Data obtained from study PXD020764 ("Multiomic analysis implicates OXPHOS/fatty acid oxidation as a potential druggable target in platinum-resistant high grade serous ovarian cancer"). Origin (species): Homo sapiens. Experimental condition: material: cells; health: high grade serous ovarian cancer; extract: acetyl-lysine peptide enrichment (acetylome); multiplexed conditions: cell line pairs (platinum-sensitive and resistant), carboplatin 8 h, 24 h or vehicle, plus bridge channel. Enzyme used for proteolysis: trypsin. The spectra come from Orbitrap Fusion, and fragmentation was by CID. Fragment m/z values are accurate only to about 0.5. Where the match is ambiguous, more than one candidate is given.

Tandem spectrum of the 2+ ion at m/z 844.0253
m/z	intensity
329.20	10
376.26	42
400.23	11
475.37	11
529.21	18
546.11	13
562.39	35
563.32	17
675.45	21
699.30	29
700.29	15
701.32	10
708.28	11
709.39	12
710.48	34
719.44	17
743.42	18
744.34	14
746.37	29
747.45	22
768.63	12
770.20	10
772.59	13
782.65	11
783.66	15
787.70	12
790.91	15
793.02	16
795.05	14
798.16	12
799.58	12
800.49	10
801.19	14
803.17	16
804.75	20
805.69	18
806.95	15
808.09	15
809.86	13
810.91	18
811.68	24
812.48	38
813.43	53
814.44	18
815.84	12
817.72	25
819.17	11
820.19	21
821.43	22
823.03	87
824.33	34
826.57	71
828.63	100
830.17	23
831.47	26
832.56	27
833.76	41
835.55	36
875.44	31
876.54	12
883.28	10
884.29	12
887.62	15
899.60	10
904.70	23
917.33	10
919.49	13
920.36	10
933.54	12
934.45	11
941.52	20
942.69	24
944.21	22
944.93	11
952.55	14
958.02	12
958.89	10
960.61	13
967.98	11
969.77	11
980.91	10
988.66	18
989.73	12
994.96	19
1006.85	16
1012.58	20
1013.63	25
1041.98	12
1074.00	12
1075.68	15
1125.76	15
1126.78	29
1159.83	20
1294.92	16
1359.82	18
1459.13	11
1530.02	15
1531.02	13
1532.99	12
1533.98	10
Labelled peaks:
- y1 +K[TMT6plex], 376.26
- y2 +V, 475.37
- y3 +S, 562.39
- y4 +L, 675.45
- y5 +A, 746.37
- y6 +E, 875.44
- y7 +L, 988.66
- b1 +[TMT6plex]-V, 329.20
- b2 +A, 400.23
- b3 +E, 529.21
- b4 +K[Acetyl], 699.30
- b5 +L, 812.48
- b6 +E, 941.52
- b7 +A, 1012.58
- b8 +L, 1125.76
- y3 13C, 563.32
- b4 13C, 700.29
- y6 13C, 876.54
- y7 13C, 989.73
Leading candidate: [TMT6plex]-VAEK[Acetyl]LEALSVK[TMT6plex]
Conf.: firm, 99%
PTMs: a TMT 6/10/11-plex tag on the N-terminus, acetylation on K4 and a TMT 6/10/11-plex tag on K11 | Molecular formula: C71[13C]8H137N15[15N]2O22 | Calculated mass: 1686.0333 Da | Mass error: +1.6 ppm | Observed mass: 1686.036 Da | Stretches of unproven order: none